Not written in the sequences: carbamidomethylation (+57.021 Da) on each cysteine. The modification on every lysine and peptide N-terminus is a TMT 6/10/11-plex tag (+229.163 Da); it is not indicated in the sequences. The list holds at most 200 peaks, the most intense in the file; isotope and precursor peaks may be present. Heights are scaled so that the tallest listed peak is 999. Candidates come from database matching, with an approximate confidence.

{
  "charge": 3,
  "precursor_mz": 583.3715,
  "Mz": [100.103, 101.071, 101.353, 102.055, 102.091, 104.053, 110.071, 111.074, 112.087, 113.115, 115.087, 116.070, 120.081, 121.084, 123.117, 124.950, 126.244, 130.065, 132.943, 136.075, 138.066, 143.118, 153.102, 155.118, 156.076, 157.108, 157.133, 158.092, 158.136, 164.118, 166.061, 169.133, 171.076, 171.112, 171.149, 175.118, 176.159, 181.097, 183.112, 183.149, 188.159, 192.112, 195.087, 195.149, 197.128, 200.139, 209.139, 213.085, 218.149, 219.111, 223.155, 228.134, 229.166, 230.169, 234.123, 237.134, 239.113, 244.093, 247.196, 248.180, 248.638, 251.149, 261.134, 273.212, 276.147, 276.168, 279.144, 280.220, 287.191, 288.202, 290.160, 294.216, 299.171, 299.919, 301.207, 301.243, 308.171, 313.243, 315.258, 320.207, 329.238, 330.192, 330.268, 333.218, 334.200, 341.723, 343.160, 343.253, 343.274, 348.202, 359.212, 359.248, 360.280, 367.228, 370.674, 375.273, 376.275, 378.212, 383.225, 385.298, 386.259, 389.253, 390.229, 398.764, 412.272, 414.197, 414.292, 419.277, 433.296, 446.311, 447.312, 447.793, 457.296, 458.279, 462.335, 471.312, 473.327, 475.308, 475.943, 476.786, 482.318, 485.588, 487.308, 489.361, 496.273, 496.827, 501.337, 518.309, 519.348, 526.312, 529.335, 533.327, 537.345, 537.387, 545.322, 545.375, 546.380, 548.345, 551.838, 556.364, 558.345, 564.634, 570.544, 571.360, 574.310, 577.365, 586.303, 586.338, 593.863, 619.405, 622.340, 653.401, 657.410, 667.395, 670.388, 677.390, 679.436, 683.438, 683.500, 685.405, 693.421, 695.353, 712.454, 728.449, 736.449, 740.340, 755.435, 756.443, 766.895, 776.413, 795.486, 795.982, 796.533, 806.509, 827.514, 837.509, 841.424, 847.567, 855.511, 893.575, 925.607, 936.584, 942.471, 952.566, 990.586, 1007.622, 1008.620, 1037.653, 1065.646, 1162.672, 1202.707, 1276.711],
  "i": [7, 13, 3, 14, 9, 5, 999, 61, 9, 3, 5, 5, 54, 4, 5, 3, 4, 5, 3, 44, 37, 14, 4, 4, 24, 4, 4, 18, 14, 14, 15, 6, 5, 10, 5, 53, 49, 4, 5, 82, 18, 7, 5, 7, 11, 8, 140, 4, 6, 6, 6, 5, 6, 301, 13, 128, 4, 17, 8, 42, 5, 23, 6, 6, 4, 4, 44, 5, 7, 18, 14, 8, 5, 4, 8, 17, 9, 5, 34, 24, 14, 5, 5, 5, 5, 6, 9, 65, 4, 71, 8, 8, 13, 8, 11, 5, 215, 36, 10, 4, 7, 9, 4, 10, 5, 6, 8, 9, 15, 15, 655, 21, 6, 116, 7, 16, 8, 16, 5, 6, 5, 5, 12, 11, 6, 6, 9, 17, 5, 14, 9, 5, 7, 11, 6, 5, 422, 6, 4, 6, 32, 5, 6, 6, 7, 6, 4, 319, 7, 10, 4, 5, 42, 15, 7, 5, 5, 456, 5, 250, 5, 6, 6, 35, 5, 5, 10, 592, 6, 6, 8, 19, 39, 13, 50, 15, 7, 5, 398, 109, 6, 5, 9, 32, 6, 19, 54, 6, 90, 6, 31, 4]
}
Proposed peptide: IDQVAVPIHVAK
Estimated confidence: 90%
PTMs: only the fixed ones
Backbone bonds with an ion: 11 of 11
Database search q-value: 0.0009
From protein: DNA-directed RNA polymerase subunit (NEMVEDRAFT_v1g190300, A7SJ34)
Residues: 377-388
Protein's organism: Nematostella vectensis
Neutral mass: 1747.093 Da
Order not fixed by the main ion series: none
What each peak is: [(376.275, "y1"), (447.312, "y2"), (546.380, "y3"), (683.438, "y4"), (398.764, "y5++"), (893.575, "y6"), (496.827, "y7++"), (343.253, "b1"), (458.279, "b2"), (586.338, "b3"), (685.405, "b4"), (756.443, "b5"), (855.511, "b6"), (952.566, "b7"), (1065.646, "b8"), (1202.707, "b9"), (359.248, "y1-NH3"), (667.395, "b4-H2O"), (315.258, "a1"), (558.345, "a3"), (657.410, "a4"), (728.449, "a5"), (827.514, "a6"), (1037.653, "a8"), (577.365, "precursor-H2O+++"), (143.118, "internal-VA-CO"), (169.133, "internal-VP-CO"), (171.112, "internal-VA"), (197.128, "internal-VP"), (200.139, "internal-QV-CO"), (209.139, "internal-HV-CO"), (223.155, "internal-IH-CO"), (228.134, "internal-QV"), (237.134, "internal-HV"), (244.093, "internal-DQ"), (251.149, "internal-IH"), (299.171, "internal-QVA"), (308.171, "internal-HVA"), (343.160, "internal-DQV"), (348.202, "internal-PIH"), (414.197, "internal-DQVA"), (518.309, "internal-PIHVA"), (101.071, "Q immonium"), (110.071, "H immonium"), (230.169, "tag ion"), (111.074, "H immonium iso1")]

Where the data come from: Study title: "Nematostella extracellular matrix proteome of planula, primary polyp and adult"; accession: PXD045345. Derived from Nematostella vectensis. Recorded for this sample: material: decellularized mesoglea (extracellular matrix). Cleaved with trypsin. Spectra were acquired on Q Exactive.